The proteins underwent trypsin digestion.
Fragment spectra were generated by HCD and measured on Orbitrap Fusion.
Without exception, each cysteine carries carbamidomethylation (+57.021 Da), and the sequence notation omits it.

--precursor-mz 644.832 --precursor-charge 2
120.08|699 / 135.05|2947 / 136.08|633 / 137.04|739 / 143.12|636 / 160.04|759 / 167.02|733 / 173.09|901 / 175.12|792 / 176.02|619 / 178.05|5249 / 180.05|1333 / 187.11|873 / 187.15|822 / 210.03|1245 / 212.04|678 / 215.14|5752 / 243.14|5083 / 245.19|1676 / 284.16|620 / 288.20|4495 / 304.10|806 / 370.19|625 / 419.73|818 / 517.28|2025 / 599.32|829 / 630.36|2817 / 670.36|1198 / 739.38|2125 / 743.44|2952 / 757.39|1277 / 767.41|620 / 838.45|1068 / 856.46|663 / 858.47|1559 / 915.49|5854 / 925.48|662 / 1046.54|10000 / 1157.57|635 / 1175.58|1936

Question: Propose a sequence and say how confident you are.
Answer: IEMGDLINDLR
Posterior probability: 0.99

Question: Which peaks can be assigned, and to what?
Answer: y1+ (175.12); y2+ (288.20); y4+ (517.28); y5+ (630.36); y6+ (743.44); y7+ (858.47); y8+ (915.49); y9+ (1046.54); y10+ (1175.58); b2+ (243.14); y10-H2O+ (1157.57); a2+ (215.14); internal MGD (304.10)

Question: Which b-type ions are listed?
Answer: b2.

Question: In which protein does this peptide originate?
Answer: PpiC domain-containing protein (kuste3099, Q1Q1H0, Kuenenia stuttgartiensis), residues 404 to 414 (shared; other genes: 1).